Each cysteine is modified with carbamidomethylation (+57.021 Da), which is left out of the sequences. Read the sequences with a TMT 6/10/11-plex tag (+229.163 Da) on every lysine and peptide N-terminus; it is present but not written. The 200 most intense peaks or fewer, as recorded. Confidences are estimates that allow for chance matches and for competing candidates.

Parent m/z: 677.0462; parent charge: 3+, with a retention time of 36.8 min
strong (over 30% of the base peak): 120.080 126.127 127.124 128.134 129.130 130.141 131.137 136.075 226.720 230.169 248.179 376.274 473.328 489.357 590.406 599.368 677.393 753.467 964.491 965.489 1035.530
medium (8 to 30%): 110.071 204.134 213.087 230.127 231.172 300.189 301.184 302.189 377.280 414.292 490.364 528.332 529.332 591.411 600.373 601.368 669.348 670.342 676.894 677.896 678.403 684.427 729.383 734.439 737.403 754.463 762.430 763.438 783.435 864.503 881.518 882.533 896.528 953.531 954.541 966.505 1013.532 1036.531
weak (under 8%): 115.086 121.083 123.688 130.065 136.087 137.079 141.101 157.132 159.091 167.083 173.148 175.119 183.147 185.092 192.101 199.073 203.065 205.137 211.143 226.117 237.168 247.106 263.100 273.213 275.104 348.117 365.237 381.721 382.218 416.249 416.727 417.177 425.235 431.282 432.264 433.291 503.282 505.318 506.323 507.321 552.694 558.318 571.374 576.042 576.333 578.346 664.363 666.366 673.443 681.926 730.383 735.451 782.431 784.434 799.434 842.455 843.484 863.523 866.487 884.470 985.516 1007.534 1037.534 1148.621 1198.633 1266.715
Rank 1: ALNAYSDAIQYTLK (99%)
Elemental formula: C87[13C]8H151N19[15N]2O27; Explained intensity: 64%; Cleavages seen: 11 of 13; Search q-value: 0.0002; Residues whose order the peaks leave open: A1-L2, S6-D7
Ion assignments: 136.075 imm Y, 376.274 y1, 126.127 reporter, 128.134 reporter, 230.169 cleaved tag, 127.124 reporter, 131.137 reporter, 130.141 reporter, 129.130 reporter, 599.368 b4, 964.491 b7, 590.406 y3, 1035.530 b8, 489.357 y2, 753.467 y4, 965.489 b7 iso1, 600.373 b4 iso1, 1036.531 b8 iso1, 377.280 y1 iso1, 528.332 b3, 881.518 y5, 754.463 y4 iso1, 762.430 b5, 763.438 b5 iso1, 591.411 y3 iso1, 529.332 b3 iso1, 864.503 y5-NH3, 882.533 y5 iso1, 231.172 cleaved tag iso1, 734.439 a5, 490.364 y2 iso1, 966.505 b7 iso2, 601.368 b4 iso2, 414.292 b2, 1148.621 b9, 1037.534 b8 iso2, 137.079 imm Y iso1, 571.374 a4, 432.264 y5-H2O²⁺, 1007.534 a8, 735.451 y4-H2O, 863.523 y5-H2O, 273.213 a1, 203.065 SD internal

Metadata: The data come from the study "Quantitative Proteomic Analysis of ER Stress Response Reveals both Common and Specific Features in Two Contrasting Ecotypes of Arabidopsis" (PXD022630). Material from Arabidopsis thaliana was analysed. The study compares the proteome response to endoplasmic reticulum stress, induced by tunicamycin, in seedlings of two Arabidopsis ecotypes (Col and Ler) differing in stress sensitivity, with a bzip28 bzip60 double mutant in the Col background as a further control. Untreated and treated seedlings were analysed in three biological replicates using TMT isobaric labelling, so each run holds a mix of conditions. Recorded for this sample: material: whole seedlings. For digestion, trypsin was used. Spectra were acquired by HCD fragmentation; the instrument was Q Exactive.